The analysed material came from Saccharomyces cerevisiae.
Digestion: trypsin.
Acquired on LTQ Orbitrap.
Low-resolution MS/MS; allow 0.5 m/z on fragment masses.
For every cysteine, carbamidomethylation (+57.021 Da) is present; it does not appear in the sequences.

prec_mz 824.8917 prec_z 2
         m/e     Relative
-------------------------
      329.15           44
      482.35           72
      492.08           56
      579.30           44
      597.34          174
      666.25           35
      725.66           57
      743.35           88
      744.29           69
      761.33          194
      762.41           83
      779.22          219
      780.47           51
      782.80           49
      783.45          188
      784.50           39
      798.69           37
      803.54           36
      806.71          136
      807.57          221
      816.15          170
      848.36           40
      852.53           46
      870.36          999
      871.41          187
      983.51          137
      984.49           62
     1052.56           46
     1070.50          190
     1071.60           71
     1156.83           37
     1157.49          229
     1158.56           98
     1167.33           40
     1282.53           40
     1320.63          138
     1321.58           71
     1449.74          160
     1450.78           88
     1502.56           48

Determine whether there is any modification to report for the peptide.
Yes. On the peptide: a heavy SILAC label on K14.

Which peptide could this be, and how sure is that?
AQEYSSISWDDTLK[Label:13C(6)]
Probability correct: 99%

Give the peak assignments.
y_7: 870.36
y_10: 1157.49
b_7: 779.22
b_7-H2O: 761.33
y_9: 1070.50
y_6: 783.45
y_7 iso1: 871.41
y_5: 597.34
prec-H2O++: 816.15
y_12: 1449.74
y_11: 1320.63
y_8: 983.51
y_10 iso1: 1158.56
y_12 iso1: 1450.78
y_4: 482.35
y_9 iso1: 1071.60
y_11 iso1: 1321.58
y_8 iso1: 984.49
y_12++: 725.66
b_4: 492.08
y_7-H2O: 852.53
b_3: 329.15
b_8-H2O: 848.36
b_11: 1282.53
b_10: 1167.33
y_6 iso1: 784.50
b_6: 666.25

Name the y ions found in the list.
y4, y5, y6, y7, y8, y9, y10, y11 and y12.